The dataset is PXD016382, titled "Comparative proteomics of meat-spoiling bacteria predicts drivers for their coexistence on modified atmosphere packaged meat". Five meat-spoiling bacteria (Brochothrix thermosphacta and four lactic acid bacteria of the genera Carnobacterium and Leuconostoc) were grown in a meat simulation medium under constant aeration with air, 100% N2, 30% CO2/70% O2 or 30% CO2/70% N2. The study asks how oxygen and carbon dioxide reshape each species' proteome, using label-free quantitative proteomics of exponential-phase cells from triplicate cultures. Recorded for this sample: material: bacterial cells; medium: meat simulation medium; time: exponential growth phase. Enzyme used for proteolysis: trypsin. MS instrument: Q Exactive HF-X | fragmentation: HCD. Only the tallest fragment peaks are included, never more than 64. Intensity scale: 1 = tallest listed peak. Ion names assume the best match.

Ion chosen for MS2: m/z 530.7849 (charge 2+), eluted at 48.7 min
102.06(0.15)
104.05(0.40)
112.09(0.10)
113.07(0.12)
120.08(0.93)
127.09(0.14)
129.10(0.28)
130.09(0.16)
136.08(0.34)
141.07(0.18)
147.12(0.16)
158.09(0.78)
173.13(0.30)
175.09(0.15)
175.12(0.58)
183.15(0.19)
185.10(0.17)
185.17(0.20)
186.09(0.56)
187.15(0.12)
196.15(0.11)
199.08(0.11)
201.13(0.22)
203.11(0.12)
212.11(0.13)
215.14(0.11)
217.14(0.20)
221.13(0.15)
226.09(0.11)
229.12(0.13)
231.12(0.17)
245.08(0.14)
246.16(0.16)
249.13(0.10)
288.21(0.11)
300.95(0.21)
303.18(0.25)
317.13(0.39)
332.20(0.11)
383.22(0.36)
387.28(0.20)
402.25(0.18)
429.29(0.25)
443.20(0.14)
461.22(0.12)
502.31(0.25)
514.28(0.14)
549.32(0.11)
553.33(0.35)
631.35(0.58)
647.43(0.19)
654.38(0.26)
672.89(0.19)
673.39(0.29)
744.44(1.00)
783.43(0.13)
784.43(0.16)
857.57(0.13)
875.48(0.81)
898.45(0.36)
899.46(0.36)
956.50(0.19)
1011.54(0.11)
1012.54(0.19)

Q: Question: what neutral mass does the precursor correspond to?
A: From (m/z − 1.00728) × 2 we get 1059.555 Da.

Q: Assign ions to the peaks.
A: 175.12 [y1 +R] | 288.21 [y2 +I] | 387.28 [y3 +V] | 502.31 [y4 +D] | 631.35 [y5 +E] | 744.44 [y6 +L] | 875.48 [y7 +M] | 186.09 [b2 +NA] | 317.13 [b3 +M] | 158.09 [a2] | 102.06 [immonium E] | 104.05 [immonium M] | 112.09 [immonium R-NH3]

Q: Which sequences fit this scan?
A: NAMLEDVIR, very high